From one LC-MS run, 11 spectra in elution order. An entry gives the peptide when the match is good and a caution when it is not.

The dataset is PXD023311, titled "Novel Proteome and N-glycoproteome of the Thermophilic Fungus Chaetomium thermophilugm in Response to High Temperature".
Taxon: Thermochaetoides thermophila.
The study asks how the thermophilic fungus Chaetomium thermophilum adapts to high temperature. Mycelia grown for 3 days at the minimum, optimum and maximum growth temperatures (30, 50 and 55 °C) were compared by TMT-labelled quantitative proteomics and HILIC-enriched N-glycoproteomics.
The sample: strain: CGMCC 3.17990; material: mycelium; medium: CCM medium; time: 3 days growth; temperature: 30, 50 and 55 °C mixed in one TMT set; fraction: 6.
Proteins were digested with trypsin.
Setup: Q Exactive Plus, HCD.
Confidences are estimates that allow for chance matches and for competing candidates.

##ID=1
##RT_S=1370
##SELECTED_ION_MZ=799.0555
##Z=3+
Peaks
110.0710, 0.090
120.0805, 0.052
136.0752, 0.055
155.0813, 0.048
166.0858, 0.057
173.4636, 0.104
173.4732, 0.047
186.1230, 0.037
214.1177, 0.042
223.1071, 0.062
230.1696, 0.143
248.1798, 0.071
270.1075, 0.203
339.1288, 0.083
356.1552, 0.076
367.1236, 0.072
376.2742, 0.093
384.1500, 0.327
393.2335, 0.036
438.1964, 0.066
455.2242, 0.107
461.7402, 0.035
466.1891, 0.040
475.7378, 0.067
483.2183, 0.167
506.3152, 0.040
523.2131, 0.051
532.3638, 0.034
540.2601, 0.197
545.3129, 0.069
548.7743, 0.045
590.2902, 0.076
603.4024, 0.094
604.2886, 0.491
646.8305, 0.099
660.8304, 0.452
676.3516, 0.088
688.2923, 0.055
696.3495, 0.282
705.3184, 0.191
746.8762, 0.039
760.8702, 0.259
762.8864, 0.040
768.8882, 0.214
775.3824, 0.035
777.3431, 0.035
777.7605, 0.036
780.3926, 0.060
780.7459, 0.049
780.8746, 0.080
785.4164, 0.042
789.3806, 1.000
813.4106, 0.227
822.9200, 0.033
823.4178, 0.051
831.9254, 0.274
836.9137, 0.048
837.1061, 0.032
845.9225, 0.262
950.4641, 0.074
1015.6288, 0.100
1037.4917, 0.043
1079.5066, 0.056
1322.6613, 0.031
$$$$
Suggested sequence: (+229.16)-SVEMHHEQLAEGLPGDNVGF - 0.99
Calculated monoisotopic mass: 2394.1477 Da; Matched intensity: 69%; Residues the ladder does not order: S1-E3, P14-N17
Fragment matches:
* 110.07 = immonium H
* 120.08 = immonium F
* 155.08 = int PG
* 166.09 = y1
* 186.12 = int NV-28
* 214.12 = int NV
* 223.11 = y2
* 230.17 = cleaved tag
* 270.11 = int PGD
* 384.15 = int PGDN
* 475.74 = b6(2+)
* 483.22 = int PGDNV
* 540.26 = b7(2+)
* 545.31 = b3
* 604.29 = b8(2+)
* 660.83 = b9(2+)
* 676.35 = b4
* 688.29 = y7-17
* 696.35 = b10(2+)
* 705.32 = y7
* 760.87 = b11(2+)
* 780.87 = b12-17(2+)
* 785.42 = a5
* 789.38 = b12(2+)
* 813.41 = b5
* 836.91 = b13-18(2+)
* 845.92 = b13(2+)
* 950.46 = b6
* 1037.49 = b17(2+)
* 1079.51 = b7

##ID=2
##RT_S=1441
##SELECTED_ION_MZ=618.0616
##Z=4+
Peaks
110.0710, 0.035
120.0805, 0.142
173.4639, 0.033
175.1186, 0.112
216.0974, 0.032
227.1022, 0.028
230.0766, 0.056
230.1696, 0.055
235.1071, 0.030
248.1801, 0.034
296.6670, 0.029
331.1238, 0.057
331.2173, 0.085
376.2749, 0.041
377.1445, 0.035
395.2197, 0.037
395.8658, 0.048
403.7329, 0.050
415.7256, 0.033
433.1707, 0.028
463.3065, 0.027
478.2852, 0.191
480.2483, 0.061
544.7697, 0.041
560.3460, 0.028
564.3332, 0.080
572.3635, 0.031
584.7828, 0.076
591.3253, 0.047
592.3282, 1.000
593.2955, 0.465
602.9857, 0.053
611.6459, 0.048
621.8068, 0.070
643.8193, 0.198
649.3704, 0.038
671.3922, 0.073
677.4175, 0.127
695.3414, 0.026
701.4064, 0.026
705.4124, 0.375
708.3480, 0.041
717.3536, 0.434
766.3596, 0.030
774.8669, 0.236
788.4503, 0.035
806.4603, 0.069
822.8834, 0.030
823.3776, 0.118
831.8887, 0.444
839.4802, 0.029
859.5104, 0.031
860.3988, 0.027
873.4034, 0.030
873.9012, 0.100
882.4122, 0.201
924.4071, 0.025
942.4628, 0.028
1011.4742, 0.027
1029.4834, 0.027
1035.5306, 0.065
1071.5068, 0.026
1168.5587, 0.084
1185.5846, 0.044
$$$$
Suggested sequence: (+229.16)-TFNITNDFTPEEEEQIRR isolated at M+1 - 0.99
Calculated monoisotopic mass: 2467.2182 Da; Matched intensity: 86%; Residues the ladder does not order: Q15-R17
Fragment matches:
* 120.08 = immonium F
* 175.12 = y1
* 216.10 = int TN
* 227.10 = int PE
* 230.08 = int ND
* 230.17 = cleaved tag
* 331.12 = int TND
* 331.22 = b1
* 377.14 = int NDF
* 395.87 = y9(3+)
* 415.73 = y6(2+)
* 478.29 = b2
* 480.25 = y7(2+)
* 544.77 = y8(2+)
* 564.33 = a3
* 572.36 = y4
* 584.78 = y9-17(2+)
* 592.33 = b3
* 593.30 = y9(2+)
* 643.82 = y10(2+)
* 677.42 = a4
* 701.41 = y5
* 705.41 = b4
* 708.35 = y11-18(2+)
* 717.35 = y11(2+)
* 766.36 = y12-17(2+)
* 774.87 = y12(2+)
* 788.45 = b5-18
* 806.46 = b5
* 822.88 = y13-18(2+)
* 823.38 = y13-17(2+)
* 831.89 = y13(2+)
* 873.40 = y14-18(2+)
* 873.90 = y14-17(2+)
* 882.41 = y14(2+)
* 942.46 = y7-17
* 1035.53 = b7
* 1071.51 = y8-17
* 1168.56 = y9-17
* 1185.58 = y9

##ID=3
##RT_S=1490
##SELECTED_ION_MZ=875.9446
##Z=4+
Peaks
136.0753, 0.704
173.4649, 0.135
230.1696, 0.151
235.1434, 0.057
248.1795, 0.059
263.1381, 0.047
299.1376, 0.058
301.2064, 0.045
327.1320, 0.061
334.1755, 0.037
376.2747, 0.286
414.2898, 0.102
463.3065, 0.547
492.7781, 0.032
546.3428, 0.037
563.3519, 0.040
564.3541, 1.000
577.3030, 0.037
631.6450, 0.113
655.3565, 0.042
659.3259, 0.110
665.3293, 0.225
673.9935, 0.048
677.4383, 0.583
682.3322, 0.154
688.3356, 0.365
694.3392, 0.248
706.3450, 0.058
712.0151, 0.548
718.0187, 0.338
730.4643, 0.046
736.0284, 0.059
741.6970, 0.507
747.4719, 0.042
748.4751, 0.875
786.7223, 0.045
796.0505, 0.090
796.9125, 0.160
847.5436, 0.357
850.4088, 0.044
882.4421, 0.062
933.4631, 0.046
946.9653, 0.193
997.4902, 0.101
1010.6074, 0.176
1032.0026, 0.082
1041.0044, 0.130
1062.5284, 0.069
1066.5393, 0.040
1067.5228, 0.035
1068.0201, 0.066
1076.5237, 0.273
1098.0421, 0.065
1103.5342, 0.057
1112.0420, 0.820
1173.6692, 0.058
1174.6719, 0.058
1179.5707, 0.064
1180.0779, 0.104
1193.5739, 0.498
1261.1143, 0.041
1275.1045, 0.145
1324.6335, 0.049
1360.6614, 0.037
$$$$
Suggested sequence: (+229.16)-ALPNC(+57.02)M(+57.02)VWRPADGNETSAAYYVALTSK(+229.16) - 0.20 or (+229.16)-ALPNC(+57.02)MVWRPAD(+57.02)GNETSAAYYVALTSK(+229.16) - 0.10 or (+229.16)-ALPNC(+57.02)MVWRPADGNE(+57.02)TSAAYYVALTSK(+229.16) - 0.10
Fragment matches, taking the likeliest candidate:
* 136.08 = immonium Y
* 230.17 = cleaved tag
* 235.14 = int YV-28
* 263.14 = int YV
* 299.14 = int YY-28
* 301.21 = b1
* 327.13 = int YY
* 334.18 = int YVA
* 376.27 = y1
* 414.29 = b2
* 463.31 = y2
* 546.34 = y3-18
* 564.35 = y3
* 677.44 = y4
* 730.46 = y5-18
* 748.48 = y5
* 847.54 = y6
* 1010.61 = y7
* 1041.00 = b16-18(2+)
* 1067.52 = y26(3+)
* 1173.67 = y8
* 1174.67 = y8 M+1

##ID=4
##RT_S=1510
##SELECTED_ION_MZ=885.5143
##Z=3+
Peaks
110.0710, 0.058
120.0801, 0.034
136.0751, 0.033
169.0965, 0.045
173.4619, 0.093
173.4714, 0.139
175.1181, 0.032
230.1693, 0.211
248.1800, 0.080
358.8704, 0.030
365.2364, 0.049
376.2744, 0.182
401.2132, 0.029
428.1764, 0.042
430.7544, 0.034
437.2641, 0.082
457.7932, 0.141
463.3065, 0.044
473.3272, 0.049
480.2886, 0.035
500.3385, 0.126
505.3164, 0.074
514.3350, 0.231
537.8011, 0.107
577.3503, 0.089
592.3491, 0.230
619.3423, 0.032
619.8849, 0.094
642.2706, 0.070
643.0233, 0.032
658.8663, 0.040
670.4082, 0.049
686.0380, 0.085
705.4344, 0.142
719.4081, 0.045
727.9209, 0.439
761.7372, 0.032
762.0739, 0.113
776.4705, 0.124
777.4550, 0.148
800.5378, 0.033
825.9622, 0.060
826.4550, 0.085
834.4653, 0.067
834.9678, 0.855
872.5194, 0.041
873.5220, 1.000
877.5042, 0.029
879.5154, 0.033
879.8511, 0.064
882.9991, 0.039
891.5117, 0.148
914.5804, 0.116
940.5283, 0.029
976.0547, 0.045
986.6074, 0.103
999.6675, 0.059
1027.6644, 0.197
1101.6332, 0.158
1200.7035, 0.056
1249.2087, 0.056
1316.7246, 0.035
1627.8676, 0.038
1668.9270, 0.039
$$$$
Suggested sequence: none found

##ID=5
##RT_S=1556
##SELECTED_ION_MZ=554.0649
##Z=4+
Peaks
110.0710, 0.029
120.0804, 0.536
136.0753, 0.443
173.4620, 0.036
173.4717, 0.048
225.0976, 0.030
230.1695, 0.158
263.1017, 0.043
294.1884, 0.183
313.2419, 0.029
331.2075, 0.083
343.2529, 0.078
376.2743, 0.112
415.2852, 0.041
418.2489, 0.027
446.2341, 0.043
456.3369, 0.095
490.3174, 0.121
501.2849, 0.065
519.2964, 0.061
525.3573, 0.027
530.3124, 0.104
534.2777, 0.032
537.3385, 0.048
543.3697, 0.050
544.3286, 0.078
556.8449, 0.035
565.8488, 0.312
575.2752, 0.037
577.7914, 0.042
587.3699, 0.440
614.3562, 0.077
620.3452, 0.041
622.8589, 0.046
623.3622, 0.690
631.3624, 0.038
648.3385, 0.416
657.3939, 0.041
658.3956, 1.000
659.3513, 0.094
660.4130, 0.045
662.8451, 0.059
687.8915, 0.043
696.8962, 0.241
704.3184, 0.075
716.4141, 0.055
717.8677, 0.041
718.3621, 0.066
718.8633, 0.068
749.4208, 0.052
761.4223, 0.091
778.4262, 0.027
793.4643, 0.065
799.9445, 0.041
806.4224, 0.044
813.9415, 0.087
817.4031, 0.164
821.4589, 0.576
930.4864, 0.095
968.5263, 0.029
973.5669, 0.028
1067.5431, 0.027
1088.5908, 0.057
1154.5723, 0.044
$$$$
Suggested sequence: (+229.16)-LISDYFN(+0.98)GK(+229.16)EPNK(+229.16) - 0.99
Calculated monoisotopic mass: 2212.2348 Da; Matched intensity: 74%; Residues the ladder does not order: none
Fragment matches:
* 120.08 = immonium F
* 136.08 = immonium Y
* 230.17 = cleaved tag
* 263.10 = int FN(+0.98)
* 294.19 = y3(2+)
* 343.25 = b1
* 376.27 = y1
* 415.29 = int GK(+229.16)
* 456.34 = b2
* 490.32 = y2
* 525.36 = b3-18
* 530.31 = int N(+0.98)GK(+229.16)
* 537.34 = y5(2+)
* 543.37 = b3
* 544.33 = int GK(+229.16)E
* 556.84 = y6-18(2+)
* 565.85 = y6(2+)
* 587.37 = y3
* 614.36 = y7-18(2+)
* 623.36 = y7(2+)
* 658.40 = b4
* 659.35 = int N(+0.98)GK(+229.16)E
* 687.89 = y8-18(2+)
* 696.90 = y8(2+)
* 716.41 = y4
* 749.42 = b9(2+)
* 778.43 = y9(2+)
* 793.46 = a5
* 813.94 = b10(2+)
* 821.46 = b5
* 968.53 = b6

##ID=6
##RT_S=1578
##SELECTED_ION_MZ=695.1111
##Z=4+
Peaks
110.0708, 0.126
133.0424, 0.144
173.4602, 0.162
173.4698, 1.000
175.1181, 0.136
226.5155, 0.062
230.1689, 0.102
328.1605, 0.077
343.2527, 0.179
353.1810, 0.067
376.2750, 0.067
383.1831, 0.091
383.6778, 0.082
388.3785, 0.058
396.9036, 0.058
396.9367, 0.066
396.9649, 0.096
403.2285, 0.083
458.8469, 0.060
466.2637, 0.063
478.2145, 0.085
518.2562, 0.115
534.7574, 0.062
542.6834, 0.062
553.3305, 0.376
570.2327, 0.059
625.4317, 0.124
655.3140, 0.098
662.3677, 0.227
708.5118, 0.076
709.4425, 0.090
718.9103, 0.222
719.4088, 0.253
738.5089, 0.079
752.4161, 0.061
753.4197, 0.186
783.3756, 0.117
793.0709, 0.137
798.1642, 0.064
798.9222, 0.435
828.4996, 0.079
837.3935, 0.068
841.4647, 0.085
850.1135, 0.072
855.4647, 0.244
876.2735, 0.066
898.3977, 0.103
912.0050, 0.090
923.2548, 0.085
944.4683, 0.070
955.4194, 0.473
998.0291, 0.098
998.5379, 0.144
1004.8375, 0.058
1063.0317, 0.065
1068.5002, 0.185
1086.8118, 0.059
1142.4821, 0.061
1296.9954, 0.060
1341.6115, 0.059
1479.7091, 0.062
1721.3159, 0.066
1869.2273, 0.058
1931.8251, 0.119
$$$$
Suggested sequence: (+229.16)-LPTVPRPN(+0.98)MSIC(+57.02)ILGDQHDIDR - 0.95
Calculated monoisotopic mass: 2776.4203 Da; Matched intensity: 53%; Residues the ladder does not order: P2-N8, M9-S10, I20-D21
Fragment matches:
* 110.07 = immonium H
* 133.04 = immonium C(cam)
* 175.12 = y1
* 230.17 = cleaved tag
* 328.16 = y5(2+)
* 343.25 = b1
* 383.18 = y6-18(2+)
* 383.68 = y6-17(2+)
* 403.23 = y3
* 478.21 = y8(2+)
* 518.26 = y4
* 534.76 = y9(2+)
* 553.33 = b8(2+)
* 655.31 = y5
* 662.37 = b10(2+)
* 718.91 = b11(2+)
* 719.41 = b11(2+) M+1
* 783.38 = y6
* 798.92 = b12(2+)
* 855.46 = b13(2+)
* 898.40 = y7
* 912.01 = b14(2+)
* 955.42 = y8
* 998.03 = b16(2+)
* 998.54 = b16(2+) M+1
* 1068.50 = y9
* 1341.61 = y11

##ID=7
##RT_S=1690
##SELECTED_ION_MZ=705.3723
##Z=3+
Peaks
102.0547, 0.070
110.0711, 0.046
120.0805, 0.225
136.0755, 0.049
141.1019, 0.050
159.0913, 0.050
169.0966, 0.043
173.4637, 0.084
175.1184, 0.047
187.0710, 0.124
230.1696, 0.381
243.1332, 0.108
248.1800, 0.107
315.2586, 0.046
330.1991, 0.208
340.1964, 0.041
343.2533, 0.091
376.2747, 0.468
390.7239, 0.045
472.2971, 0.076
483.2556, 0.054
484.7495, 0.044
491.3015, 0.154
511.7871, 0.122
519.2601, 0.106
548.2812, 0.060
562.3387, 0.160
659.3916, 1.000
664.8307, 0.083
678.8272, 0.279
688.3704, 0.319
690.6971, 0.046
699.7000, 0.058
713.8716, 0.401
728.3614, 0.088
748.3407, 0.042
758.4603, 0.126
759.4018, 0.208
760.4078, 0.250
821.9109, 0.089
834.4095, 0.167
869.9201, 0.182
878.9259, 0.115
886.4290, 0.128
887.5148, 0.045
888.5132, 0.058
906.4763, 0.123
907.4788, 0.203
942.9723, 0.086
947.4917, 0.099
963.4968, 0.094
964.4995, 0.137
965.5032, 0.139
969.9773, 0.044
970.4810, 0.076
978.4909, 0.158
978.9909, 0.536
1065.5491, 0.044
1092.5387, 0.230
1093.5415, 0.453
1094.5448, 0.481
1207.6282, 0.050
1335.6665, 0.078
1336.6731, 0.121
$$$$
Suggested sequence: (+229.16)-IETDAFGEIEVPADK(+229.16) plus a sodium ion in place of a proton (+21.982 Da), site not determined - 0.90
Fragment matches:
* 102.05 = immonium E
* 120.08 = immonium F
* 141.10 = int PA-28
* 169.10 = int PA
* 187.07 = int DA
* 230.17 = cleaved tag
* 243.13 = int EI
* 315.26 = a1
* 330.20 = y4(2+)
* 343.25 = b1
* 376.27 = y1
* 472.30 = b2
* 491.30 = y2
* 511.79 = y7(2+)
* 562.34 = y3
* 659.39 = y4
* 688.37 = b4
* 699.70 = precursor-17(3+)
* 713.87 = y11(2+)
* 758.46 = y5
* 759.40 = b5
* 821.91 = y13(2+)
* 886.43 = y14(2+)
* 906.48 = b6
* 963.50 = b7
* 1092.54 = b8

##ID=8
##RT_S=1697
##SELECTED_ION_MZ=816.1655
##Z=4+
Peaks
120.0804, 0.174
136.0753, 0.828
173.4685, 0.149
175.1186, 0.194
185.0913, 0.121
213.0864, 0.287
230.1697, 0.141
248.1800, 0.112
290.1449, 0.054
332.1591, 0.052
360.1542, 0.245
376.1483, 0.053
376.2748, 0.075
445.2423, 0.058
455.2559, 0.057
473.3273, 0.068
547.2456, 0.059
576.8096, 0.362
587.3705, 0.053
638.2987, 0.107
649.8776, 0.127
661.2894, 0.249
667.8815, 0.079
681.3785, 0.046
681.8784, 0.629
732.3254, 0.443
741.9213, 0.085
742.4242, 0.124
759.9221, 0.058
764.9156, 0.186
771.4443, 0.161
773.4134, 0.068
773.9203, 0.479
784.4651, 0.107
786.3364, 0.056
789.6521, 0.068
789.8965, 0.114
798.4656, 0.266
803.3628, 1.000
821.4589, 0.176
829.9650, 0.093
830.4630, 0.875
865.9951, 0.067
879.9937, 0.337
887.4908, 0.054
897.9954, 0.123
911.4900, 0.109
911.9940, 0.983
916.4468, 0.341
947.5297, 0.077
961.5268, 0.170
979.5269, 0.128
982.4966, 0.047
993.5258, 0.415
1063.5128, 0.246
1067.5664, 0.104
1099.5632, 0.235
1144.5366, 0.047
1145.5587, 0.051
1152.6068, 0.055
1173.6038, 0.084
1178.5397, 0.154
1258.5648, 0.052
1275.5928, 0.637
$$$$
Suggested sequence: (+229.16)-EM(+15.99)ASMK(+229.16)PLPSIYYPDFIAANQEDR isolated at M+1 - 0.75 or (+229.16)-EMASM(+15.99)K(+229.16)PLPSIYYPDFIAANQEDR isolated at M+1 - 0.25
Fragment matches, taking the likeliest candidate:
* 120.08 = immonium F
* 136.08 = immonium Y
* 175.12 = y1
* 185.09 = int PS
* 213.09 = int PD
* 230.17 = cleaved tag
* 290.14 = y2
* 360.15 = int PDF
* 376.15 = int YPD
* 547.25 = y4
* 576.81 = b6(2+)
* 638.30 = y11(2+)
* 661.29 = y5
* 681.88 = b8(2+)
* 732.33 = y6
* 764.92 = b10-18(2+)
* 773.92 = b10(2+)
* 786.34 = y7-17
* 803.36 = y7
* 821.46 = b11-18(2+)
* 830.46 = b11(2+)
* 911.99 = b12(2+)
* 916.45 = y8
* 993.53 = b13(2+)
* 1063.51 = y9
* 1099.56 = b15(2+)
* 1152.61 = b6
* 1178.54 = y10
* 1258.56 = y11-17
* 1275.59 = y11

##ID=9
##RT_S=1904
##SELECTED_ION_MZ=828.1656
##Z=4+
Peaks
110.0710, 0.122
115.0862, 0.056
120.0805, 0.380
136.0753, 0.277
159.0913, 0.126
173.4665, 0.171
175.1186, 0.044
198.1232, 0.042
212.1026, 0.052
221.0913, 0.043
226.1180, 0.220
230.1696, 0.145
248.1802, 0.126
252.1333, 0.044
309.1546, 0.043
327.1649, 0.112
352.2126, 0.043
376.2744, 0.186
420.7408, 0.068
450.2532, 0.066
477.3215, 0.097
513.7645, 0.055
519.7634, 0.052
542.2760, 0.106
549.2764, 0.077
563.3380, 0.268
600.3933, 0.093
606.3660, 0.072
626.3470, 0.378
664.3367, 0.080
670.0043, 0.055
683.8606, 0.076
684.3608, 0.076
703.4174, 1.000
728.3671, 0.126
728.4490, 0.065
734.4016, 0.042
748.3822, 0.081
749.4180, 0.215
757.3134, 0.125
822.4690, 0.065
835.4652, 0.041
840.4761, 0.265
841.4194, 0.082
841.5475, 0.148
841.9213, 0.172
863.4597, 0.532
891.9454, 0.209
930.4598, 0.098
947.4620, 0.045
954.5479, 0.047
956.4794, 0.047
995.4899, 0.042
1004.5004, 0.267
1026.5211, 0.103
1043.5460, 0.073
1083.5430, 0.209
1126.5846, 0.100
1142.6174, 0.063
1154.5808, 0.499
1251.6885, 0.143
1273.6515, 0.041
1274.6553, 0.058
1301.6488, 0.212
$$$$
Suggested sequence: (+229.16)-GYLWNYGAFPQTWEDPNSIHPETK(+229.16) isolated at M+1 - 0.99
Calculated monoisotopic mass: 3307.6344 Da; Matched intensity: 83%; Residues the ladder does not order: G1-Y2, P10-Q11, P16-I19
Fragment matches:
* 110.07 = immonium H
* 120.08 = immonium F
* 136.08 = immonium Y
* 159.09 = immonium W
* 198.12 = int PQ-28
* 212.10 = int PN
* 221.09 = int YG
* 226.12 = int PQ
* 230.17 = cleaved tag
* 309.15 = int PQT-18
* 327.16 = int PQT
* 352.21 = y4(2+)
* 376.27 = y1
* 420.74 = y5(2+)
* 450.25 = b2
* 477.32 = y2
* 549.28 = int PNSIH
* 563.34 = b3
* 606.37 = y3
* 626.35 = y9(2+)
* 670.00 = y15(3+)
* 683.86 = y10(2+)
* 684.36 = y10(2+) M+1
* 703.42 = y4
* 748.38 = y11(2+)
* 749.42 = b4
* 757.31 = int PQTWED
* 822.47 = y5-18
* 835.47 = a5
* 840.48 = y5
* 841.42 = y12(2+)
* 841.92 = y12(2+) M+1
* 863.46 = b5
* 891.95 = y13(2+)
* 947.46 = y14-17(2+)
* 995.49 = y15-18(2+)
* 1004.50 = y15(2+)
* 1026.52 = b6
* 1083.54 = b7
* 1126.58 = a8
* 1154.58 = b8
* 1251.69 = y9
* 1273.65 = a9
* 1274.66 = a9 M+1
* 1301.65 = b9

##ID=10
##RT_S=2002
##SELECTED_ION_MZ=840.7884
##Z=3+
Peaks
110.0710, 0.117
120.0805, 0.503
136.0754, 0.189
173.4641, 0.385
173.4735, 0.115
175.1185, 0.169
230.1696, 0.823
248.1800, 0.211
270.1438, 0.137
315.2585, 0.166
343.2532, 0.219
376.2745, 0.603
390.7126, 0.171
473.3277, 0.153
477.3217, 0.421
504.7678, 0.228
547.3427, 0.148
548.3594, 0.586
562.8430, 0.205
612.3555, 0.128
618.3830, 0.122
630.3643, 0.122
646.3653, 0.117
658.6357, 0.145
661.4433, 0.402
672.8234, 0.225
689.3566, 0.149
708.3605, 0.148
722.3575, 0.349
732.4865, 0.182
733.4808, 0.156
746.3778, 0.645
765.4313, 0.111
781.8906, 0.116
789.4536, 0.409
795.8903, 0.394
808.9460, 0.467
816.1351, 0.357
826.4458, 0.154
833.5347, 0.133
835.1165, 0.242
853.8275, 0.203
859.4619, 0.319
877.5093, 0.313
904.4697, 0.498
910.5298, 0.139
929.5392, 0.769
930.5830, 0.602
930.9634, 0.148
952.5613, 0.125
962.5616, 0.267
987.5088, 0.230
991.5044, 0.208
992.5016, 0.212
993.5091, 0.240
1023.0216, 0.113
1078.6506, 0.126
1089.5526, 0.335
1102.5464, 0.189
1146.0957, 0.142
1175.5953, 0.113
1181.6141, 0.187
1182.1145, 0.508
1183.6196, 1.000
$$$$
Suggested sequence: none found

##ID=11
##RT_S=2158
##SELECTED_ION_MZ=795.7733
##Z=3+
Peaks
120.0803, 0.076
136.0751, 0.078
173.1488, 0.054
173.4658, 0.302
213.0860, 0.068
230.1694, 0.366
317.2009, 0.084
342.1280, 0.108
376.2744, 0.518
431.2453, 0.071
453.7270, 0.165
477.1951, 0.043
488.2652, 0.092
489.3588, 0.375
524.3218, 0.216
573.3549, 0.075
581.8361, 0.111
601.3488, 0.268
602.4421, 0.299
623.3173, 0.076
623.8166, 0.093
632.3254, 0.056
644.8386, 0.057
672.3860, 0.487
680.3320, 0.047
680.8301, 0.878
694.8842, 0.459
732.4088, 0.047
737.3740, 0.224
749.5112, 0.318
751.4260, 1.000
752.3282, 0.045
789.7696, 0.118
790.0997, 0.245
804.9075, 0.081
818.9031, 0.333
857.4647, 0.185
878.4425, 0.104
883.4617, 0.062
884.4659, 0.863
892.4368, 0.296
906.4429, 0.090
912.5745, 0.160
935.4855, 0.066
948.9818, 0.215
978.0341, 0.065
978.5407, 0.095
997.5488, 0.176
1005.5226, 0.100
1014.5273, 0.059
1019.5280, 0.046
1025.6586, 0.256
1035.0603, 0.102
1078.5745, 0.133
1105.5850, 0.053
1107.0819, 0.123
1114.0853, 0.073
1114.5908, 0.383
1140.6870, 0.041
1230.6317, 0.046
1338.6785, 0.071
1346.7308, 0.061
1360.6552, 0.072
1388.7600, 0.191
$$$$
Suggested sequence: (+229.16)-SNGLAPDIPEDLYFLIK(+229.16), carrying a sodium ion in place of a proton (+21.982 Da) at an undetermined site - 0.90
Fragment matches:
* 120.08 = immonium F
* 136.08 = immonium Y
* 213.09 = int PD
* 230.17 = cleaved tag
* 317.20 = b1
* 376.27 = y1
* 431.25 = b2
* 477.20 = int DIPE(+21.98)
* 488.27 = b3
* 489.36 = y2
* 573.35 = a4
* 601.35 = b4
* 602.44 = y3
* 672.39 = b5
* 694.88 = y9(2+)
* 749.51 = y4
* 751.43 = y10(2+)
* 789.77 = precursor-18(3+)
* 790.10 = precursor-17(3+)
* 857.46 = y12(2+)
* 884.47 = b7
* 912.57 = y5
* 978.03 = y15(2+)
* 978.54 = y15(2+) M+1
* 997.55 = b8
* 1025.66 = y6
* 1035.06 = y16(2+)
* 1140.69 = y7
* 1360.66 = b11
* 1388.76 = y9